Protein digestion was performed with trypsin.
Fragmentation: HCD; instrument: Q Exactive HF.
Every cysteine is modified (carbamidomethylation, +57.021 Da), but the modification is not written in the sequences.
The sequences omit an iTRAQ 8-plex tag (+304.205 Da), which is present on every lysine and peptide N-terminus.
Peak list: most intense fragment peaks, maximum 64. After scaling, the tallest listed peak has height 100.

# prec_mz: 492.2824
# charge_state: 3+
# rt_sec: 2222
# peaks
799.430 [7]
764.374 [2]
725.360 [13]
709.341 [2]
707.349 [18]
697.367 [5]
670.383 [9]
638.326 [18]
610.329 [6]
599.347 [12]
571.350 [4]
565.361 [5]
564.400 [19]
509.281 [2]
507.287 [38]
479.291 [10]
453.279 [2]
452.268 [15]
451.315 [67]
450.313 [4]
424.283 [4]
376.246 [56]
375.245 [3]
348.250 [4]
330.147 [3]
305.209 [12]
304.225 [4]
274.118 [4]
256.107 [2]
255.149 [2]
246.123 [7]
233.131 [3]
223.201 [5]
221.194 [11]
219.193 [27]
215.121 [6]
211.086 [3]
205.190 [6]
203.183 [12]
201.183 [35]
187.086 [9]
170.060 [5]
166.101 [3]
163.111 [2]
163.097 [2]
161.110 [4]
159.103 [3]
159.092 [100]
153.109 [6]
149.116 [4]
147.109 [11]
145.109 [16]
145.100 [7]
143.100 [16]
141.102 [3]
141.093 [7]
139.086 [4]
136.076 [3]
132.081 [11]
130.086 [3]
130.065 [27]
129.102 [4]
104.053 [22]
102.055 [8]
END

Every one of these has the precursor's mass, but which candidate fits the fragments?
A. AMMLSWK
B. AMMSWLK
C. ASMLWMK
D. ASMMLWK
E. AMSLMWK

Which one? B, AMMSWLK.

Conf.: 0.98
Marked peaks: 451.315 [y1], 564.400 [y2], 376.246 [b1], 507.287 [b2], 638.326 [b3], 725.360 [b4], 707.349 [b4-18], 348.250 [a1], 479.291 [a2], 610.329 [a3], 697.367 [a4], 246.123 [SW-28 internal], 256.107 [SW-18 internal], 274.118 [SW internal], 104.053 [imm(M)], 159.092 [imm(W)], 305.209 [tag ion]